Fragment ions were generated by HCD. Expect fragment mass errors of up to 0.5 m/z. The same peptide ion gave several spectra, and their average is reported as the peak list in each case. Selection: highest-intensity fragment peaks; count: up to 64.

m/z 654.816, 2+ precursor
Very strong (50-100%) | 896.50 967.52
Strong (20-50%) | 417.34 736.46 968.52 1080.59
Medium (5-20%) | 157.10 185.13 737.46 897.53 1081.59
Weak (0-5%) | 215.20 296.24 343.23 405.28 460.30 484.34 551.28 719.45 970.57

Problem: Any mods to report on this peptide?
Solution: Affirmative: carbamidomethylation on C5.

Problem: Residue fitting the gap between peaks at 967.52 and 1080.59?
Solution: gap=113.07; residue=leucine or isoleucine (L/I); residue mass=113.08

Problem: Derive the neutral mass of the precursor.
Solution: Take the m/z, subtract 1.00728, multiply what remains by 2, and you get 1307.617 Da.

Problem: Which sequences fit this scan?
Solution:
1) DIIAC(cam)GFDIER | 99%

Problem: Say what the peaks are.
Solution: 157.10 y1-H2O, 417.34 y3, 484.34 y8++, 719.45 y6-NH3, 736.46 y6, 737.46 y6 13C, 896.50 y7, 897.53 y7 13C, 967.52 y8, 968.52 y8 13C, 1080.59 y9, 1081.59 y9 13C

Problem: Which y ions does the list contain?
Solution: y3, y6, y7, y8 and y9.